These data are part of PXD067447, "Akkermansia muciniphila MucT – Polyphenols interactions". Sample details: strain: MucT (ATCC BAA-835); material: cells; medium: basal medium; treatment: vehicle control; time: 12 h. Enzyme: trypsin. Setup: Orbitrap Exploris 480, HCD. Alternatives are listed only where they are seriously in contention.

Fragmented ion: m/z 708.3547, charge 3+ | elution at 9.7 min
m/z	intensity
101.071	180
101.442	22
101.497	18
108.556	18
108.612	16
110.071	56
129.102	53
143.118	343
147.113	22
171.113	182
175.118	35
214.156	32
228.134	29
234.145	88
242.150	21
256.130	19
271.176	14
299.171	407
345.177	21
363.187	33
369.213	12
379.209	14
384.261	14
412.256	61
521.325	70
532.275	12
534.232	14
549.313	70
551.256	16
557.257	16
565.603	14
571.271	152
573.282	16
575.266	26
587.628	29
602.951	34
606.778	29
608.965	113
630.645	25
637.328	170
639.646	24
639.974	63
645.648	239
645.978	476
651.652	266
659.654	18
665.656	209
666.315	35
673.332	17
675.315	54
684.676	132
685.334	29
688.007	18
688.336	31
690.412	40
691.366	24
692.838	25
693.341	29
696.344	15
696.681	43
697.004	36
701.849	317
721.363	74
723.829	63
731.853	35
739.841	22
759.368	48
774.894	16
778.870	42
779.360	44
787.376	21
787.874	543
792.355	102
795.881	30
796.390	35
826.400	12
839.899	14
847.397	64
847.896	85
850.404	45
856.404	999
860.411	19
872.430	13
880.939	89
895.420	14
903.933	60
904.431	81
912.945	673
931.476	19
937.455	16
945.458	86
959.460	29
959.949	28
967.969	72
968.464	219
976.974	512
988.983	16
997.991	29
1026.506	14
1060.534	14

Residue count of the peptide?
19 residues in total.

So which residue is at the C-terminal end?
It is lysine (K).

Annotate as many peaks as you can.
- 147.113: y1
- 234.145: y2
- 363.187: y3
- 575.266: y5
- 931.476: y8
- 1060.534: y9
- 637.328: y11++
- 701.849: y12++
- 759.368: y13++
- 787.874: y14++
- 856.404: y15++
- 912.945: y16++
- 608.965: y16+++
- 976.974: y17++
- 651.652: y17+++
- 1026.506: y18++
- 684.676: y18+++
- 171.113: b2
- 299.171: b3
- 412.256: b4
- 549.313: b5
- 721.363: b7
- 850.404: b8
- 774.894: b14++
- 880.939: b16++
- 945.458: b17++
- 988.983: b18++
- 129.102: y1-H2O
- 345.177: y3-H2O
- 557.257: y5-H2O
- 692.838: y12-H2O++
- 693.341: y12-NH3++
- 778.870: y14-H2O++
- 779.360: y14-NH3++
- 847.397: y15-H2O++
- 847.896: y15-NH3++
- 903.933: y16-H2O++
- 904.431: y16-NH3++
- 967.969: y17-H2O++
- 968.464: y17-NH3++
- 688.336: b13-NH3++
- 872.430: b16-NH3++
- 143.118: a2
- 271.176: a3
- 384.261: a4
- 214.156: int QL-CO
- 228.134: int VQ
- 242.150: int QL
- 379.209: int QLH
- 101.071: imm Q
- 110.071: imm H

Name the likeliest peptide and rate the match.
AVQLHGDEGRETVRPDESK - high